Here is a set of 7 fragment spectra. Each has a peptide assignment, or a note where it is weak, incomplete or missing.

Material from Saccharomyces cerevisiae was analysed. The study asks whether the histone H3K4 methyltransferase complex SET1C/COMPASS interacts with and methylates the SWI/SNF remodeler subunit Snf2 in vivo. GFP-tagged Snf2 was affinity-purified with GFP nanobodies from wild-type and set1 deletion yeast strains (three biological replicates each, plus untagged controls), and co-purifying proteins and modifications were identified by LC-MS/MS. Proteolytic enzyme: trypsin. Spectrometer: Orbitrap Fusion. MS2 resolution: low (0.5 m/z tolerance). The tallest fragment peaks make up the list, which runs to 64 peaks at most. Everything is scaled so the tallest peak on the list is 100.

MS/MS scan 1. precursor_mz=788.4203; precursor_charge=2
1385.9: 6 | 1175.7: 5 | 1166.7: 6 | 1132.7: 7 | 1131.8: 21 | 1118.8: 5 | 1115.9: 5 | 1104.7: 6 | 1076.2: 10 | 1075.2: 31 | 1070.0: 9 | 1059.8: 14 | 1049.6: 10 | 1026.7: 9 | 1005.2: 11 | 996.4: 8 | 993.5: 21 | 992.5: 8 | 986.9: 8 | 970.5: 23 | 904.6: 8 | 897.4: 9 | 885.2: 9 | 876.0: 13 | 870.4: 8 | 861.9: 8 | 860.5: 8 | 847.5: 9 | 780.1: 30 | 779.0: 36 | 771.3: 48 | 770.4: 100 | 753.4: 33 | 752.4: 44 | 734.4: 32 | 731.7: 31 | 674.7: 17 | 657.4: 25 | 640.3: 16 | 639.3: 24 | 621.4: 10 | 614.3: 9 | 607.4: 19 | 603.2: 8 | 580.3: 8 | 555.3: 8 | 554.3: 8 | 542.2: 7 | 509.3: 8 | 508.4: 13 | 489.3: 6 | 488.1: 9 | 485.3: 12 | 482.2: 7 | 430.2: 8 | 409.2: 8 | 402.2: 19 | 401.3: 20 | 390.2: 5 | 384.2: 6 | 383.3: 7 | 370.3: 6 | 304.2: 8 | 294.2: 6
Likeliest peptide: no peptide assigned

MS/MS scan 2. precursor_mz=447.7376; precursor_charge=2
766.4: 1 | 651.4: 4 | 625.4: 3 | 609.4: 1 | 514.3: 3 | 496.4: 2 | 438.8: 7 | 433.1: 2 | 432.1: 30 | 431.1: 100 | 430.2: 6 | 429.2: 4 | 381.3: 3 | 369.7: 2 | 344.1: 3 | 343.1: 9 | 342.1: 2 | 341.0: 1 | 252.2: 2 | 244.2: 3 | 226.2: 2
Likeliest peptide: (+27.99)-KLEDHPK
ID confidence: unlikely
Could also be: K(+27.99)LEDHPK (unlikely)
The site of the modification is ambiguous.
Fragment matches for the leading candidate: 438.8 [precursor-H2O^2], 651.4 [b5], 514.3 [b4], 244.2 [y2], 625.4 [y5], 252.2 [b2-H2O], 226.2 [y2-H2O]

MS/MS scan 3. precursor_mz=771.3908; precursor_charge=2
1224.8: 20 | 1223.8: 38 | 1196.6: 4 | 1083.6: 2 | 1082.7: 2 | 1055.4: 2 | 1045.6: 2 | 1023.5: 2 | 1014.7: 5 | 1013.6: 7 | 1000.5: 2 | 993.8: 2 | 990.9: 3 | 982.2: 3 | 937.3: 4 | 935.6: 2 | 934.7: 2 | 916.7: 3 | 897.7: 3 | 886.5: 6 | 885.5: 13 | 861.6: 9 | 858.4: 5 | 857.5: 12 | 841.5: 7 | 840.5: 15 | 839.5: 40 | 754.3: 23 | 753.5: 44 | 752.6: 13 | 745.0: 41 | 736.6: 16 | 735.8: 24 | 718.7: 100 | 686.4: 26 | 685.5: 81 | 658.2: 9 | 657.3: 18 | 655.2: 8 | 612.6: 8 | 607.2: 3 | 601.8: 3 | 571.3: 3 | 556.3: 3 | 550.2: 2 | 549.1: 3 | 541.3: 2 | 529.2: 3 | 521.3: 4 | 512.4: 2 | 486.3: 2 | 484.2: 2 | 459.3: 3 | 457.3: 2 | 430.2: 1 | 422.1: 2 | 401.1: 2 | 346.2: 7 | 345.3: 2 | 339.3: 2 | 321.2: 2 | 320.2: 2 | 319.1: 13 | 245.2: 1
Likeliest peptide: (+57.02)-NM(+15.99)PLQSIPEIGNR
ID confidence: probable
Fragment matches: 685.5 [y6], 839.5 [b7-H2O], 1223.8 [y11], 686.4 [y6 isotope], 1224.8 [y11 isotope], 657.3 [b5], 319.1 [b2], 885.5 [y8], 857.5 [b7], 658.2 [b5 isotope], 346.2 [y3], 1013.6 [y9], 886.5 [y8 isotope], 858.4 [b7 isotope], 1014.7 [y9 isotope], 1196.6 [b10], 459.3 [y4], 571.3 [y5-NH3], 529.2 [b4], 512.4 [b4-NH3], 1083.6 [b9]

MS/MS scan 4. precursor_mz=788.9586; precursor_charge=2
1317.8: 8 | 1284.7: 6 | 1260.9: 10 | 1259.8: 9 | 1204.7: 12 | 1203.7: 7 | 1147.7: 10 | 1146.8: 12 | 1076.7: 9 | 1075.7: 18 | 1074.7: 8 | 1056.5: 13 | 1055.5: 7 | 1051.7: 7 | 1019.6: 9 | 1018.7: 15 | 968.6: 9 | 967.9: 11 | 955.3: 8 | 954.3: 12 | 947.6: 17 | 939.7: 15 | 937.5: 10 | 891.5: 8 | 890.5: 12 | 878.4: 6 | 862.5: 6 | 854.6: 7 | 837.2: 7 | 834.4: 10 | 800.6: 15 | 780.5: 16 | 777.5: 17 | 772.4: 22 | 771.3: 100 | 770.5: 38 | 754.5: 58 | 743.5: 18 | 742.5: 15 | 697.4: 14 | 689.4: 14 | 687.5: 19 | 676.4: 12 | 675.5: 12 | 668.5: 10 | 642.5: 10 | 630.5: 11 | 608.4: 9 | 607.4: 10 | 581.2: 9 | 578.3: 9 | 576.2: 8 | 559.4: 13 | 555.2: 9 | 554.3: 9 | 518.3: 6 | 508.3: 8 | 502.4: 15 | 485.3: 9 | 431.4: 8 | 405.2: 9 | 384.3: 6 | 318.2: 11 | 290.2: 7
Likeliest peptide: (+57.02)-IFLQQFLQELLK
ID confidence: likely
Fragment matches: 687.5 [b5], 743.5 [y6], 1075.7 [b8], 947.6 [b7], 1018.7 [y8], 502.4 [y4], 559.4 [b4], 1204.7 [b9], 1146.8 [y9], 890.5 [y7], 318.2 [b2], 630.5 [y5], 834.4 [b6], 1147.7 [y9 isotope], 1259.8 [y10], 1076.7 [b8 isotope], 1019.6 [y8 isotope], 431.4 [b3], 1317.8 [b10], 891.5 [y7 isotope], 290.2 [a2]

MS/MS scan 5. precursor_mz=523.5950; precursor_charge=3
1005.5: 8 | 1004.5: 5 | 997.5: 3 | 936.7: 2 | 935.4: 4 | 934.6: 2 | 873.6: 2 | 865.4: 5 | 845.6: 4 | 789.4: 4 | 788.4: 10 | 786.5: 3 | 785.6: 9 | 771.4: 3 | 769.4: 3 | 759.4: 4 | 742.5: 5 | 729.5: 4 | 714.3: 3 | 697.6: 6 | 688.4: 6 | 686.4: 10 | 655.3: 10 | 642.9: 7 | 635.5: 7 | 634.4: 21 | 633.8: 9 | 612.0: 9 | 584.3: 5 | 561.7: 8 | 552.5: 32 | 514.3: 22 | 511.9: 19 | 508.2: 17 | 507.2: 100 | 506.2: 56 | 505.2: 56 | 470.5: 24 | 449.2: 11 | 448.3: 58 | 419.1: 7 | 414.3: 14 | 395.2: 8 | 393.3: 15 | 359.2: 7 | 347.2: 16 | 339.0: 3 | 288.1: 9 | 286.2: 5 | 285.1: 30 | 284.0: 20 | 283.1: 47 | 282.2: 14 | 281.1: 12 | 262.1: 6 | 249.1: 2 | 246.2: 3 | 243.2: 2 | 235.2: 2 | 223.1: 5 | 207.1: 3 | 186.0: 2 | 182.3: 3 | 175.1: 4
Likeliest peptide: (+57.02)-LNPNEYFSVTTAR
ID confidence: likely
Fragment matches: 448.3 [y4], 552.5 [b9-H2O^2], 285.1 [b2], 634.4 [y6], 511.9 [b8^2], 347.2 [y3], 449.2 [y4 isotope], 788.4 [b6], 612.0 [b10^2], 561.7 [b9^2], 642.9 [y11^2], 635.5 [y6 isotope], 1004.5 [b8-H2O], 935.4 [b7], 789.4 [b6 isotope], 175.1 [y1], 246.2 [y2]

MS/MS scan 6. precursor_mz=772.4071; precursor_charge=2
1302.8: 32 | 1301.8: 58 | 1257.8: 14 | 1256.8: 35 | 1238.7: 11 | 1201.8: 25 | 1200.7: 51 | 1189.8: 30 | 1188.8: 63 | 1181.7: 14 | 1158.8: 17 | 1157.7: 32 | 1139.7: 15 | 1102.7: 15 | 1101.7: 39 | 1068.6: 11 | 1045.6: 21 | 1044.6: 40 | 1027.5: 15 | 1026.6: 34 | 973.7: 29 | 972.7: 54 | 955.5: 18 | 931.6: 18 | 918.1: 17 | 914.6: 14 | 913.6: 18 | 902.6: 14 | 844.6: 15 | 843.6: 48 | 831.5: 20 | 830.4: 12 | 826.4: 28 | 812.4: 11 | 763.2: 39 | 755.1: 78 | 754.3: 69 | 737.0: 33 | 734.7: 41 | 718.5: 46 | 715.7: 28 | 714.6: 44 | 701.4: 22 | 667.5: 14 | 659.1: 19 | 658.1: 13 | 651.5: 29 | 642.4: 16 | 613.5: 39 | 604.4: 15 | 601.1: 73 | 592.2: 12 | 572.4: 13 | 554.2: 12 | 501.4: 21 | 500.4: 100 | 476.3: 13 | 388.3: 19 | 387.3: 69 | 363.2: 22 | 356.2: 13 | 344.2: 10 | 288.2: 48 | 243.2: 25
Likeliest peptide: (+27.99)-TTLPSNALNQLTSR
ID confidence: likely
Could also be: T(+27.99)TLPSNALNQLTSR (unlikely); TT(+27.99)LPSNALNQLTSR (unlikely)
The site of the modification is ambiguous.
Fragment matches for the leading candidate: 601.1 [y11^2], 1200.7 [y11], 718.5 [y6], 763.2 [precursor-H2O^2], 826.4 [b8], 1201.8 [y11 isotope], 363.2 [y3], 701.4 [y6-NH3], 831.5 [y7], 642.4 [b6], 604.4 [y5], 902.6 [y8], 1181.7 [b11], 476.3 [y4], 1068.6 [b10], 344.2 [b3]

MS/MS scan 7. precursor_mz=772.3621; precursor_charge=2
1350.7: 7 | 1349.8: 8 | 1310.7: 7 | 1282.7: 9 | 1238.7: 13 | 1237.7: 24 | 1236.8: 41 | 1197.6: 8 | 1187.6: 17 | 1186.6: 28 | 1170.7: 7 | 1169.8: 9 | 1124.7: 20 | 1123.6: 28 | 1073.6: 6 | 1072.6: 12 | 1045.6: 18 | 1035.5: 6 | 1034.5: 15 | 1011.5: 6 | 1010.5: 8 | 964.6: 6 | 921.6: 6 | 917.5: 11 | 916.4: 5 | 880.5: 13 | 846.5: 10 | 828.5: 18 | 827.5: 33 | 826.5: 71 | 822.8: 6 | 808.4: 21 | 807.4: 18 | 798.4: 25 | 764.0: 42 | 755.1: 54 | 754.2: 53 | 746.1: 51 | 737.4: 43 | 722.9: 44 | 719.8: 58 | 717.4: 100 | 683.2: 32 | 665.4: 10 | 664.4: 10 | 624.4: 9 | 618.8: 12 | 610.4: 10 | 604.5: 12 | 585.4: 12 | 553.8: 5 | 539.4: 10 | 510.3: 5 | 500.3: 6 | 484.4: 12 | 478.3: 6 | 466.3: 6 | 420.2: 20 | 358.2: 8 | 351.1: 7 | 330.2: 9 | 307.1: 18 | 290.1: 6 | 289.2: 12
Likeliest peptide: H(+57.02)YNGYDINYISK
ID confidence: possible
Could also be: (+57.02)-HYNGYDINYISK (possible)
The site of the modification is ambiguous.
Fragment matches for the leading candidate: 737.4 [y6], 1186.6 [y10], 807.4 [b6], 1187.6 [y10 isotope], 1034.5 [b8], 1072.6 [y9], 664.4 [a5], 624.4 [y5], 330.2 [a2], 1349.8 [y11], 358.2 [b2], 1197.6 [b9], 1310.7 [b10], 1350.7 [y11 isotope], 1073.6 [y9 isotope], 1035.5 [b8 isotope], 510.3 [y4]